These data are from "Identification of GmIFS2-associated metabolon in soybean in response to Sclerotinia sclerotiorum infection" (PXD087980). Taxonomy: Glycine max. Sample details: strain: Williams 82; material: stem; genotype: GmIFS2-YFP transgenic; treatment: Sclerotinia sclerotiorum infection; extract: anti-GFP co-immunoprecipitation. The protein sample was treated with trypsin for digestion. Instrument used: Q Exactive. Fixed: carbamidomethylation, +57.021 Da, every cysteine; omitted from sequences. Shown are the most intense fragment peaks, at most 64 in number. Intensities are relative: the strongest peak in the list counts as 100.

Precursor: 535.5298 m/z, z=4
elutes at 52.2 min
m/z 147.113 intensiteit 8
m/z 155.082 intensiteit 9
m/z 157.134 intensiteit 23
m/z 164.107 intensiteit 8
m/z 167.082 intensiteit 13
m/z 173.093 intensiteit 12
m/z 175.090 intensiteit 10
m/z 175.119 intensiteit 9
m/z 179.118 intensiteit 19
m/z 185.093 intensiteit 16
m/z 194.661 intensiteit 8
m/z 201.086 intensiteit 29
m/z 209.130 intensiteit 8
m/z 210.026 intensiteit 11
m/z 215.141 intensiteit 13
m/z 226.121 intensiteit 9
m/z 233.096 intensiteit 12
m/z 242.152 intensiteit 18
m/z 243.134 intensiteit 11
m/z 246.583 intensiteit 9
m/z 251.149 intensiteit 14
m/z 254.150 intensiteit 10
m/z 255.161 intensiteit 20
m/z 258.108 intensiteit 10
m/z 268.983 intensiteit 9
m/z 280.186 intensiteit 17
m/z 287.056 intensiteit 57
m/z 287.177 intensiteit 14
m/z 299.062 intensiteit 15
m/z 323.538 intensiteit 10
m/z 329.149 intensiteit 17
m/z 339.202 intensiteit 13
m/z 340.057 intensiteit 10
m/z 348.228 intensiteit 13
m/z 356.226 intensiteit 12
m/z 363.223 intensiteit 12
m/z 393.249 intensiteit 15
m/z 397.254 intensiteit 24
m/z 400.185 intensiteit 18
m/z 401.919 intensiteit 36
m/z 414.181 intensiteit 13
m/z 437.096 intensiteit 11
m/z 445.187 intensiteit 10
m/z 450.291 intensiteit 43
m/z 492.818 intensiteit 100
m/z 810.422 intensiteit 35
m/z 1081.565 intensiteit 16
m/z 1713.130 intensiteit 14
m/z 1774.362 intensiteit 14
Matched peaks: 147.11 = y1+ +K | 397.25 = y3+ +HL | 810.42 = y6+ +FEH | 1081.57 = y9+ +ASL | 258.11 = b3+ +GAE | 329.15 = b4+ +A | 400.19 = b5+ +A
Top hit: GAEAALTAIEMASLFEHHLK
Chance of being right: 0.90
Modifications: none; Chemical formula: C95H151N25O29S; Calculated monoisotopic mass: 2138.0830 Da; Share of listed intensity explained: 15%; Backbone bonds with an ion: 7 of 19; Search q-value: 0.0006; Protein match: 6,7-dimethyl-8-ribityllumazine synthase (LOC100818483, I1KRJ0); Species: Glycine max; Observed mass: 2138.090 Da; Order not shown by the fragments: G1-E3, L6-M11, A12-L14, F15-H17, H18-L19